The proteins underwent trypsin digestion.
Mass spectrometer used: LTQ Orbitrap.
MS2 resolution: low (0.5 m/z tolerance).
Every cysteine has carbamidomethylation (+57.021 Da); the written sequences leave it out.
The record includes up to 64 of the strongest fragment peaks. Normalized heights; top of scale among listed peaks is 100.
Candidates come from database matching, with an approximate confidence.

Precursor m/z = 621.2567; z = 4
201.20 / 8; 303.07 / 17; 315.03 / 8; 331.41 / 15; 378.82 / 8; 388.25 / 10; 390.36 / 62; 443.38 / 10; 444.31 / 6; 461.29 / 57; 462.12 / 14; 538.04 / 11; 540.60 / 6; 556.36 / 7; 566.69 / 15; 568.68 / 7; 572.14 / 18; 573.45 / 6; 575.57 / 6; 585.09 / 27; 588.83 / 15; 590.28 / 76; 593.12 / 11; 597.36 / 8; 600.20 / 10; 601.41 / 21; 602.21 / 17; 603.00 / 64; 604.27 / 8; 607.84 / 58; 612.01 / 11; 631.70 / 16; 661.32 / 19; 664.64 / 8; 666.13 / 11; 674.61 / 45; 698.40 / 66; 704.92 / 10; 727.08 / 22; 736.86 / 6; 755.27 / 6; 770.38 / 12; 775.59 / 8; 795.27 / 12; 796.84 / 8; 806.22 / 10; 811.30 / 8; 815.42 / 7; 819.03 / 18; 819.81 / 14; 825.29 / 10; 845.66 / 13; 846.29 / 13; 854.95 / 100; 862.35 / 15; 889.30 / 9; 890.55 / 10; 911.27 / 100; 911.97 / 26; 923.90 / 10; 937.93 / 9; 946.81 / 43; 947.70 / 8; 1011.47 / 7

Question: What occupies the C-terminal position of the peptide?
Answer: R, arginine.

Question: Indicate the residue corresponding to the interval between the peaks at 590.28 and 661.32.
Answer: The observed gap, 71.04, agrees with the residue mass of alanine (A), 71.04.

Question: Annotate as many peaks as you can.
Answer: y(2) at 303.07, y(3) at 390.36, y(4) at 461.29, y(5) at 590.28, y(6) at 661.32, y(6)²⁺ at 331.41, y(13)²⁺ at 704.92, b(15)²⁺ at 854.95, b(16)²⁺ at 911.27, b(17)²⁺ at 946.81, b(14)-H3PO4²⁺ at 770.38, b(16)-H3PO4²⁺ at 862.35, b(17)-H2O²⁺ at 937.93, y(11)²⁺ or y(5)-H2O at 572.14, y(8) or b(15)-H2O²⁺ at 845.66, y(4) iso1 at 462.12

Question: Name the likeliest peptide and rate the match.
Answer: GDDT(ph)DDDMEHEIALALAEASQR, probability 99%

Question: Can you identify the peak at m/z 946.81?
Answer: Peak at m/z 946.81, assigned b(17)²⁺: the first 17 residues (GDDTDDDMEHEIALALA), charge 2+.

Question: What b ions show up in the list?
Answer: b15, b16 and b17.